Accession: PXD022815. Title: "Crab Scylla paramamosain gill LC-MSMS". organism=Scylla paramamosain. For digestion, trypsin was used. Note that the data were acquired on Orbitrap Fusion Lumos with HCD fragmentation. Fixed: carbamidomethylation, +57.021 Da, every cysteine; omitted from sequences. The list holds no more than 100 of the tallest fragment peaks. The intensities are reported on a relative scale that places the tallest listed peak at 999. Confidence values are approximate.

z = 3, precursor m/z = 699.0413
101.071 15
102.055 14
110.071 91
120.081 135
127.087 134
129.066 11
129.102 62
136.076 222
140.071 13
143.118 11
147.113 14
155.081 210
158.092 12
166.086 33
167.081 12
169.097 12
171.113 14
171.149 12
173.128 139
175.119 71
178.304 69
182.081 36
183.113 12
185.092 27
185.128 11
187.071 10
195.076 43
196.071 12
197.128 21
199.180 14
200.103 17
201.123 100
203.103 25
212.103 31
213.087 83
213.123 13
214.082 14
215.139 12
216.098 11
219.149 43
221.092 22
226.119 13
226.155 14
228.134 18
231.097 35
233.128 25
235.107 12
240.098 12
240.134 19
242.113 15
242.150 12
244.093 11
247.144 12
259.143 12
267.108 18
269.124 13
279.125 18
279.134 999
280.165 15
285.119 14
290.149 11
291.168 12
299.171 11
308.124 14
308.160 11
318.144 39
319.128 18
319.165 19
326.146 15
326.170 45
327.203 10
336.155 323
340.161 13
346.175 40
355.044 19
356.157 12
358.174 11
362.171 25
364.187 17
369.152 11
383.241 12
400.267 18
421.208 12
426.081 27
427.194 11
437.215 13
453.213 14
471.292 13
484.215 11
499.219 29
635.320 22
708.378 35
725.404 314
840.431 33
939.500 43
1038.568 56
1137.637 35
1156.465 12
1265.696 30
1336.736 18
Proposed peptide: ETLLGSSAAGAVVVDPNNPKR
Estimated confidence: confident, 99%
Modifications: none | Chemical formula: C89H151N27O31 | Calculated monoisotopic mass: 2094.1069 Da | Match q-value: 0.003 | Taxon: Scylla paramamosain
Fragment assignments: 725.404 -> y6, 213.087 -> b2-H2O, 175.119 -> y1, 1038.568 -> y9, 326.170 -> b3-H2O, 939.500 -> y8, 708.378 -> y6-NH3, 1137.637 -> y10, 231.097 -> b2, 840.431 -> y7, 1265.696 -> y12, 203.103 -> a2, 400.267 -> y3, 1336.736 -> y13, 102.055 -> a1, 158.092 -> y1-NH3, 383.241 -> y3-NH3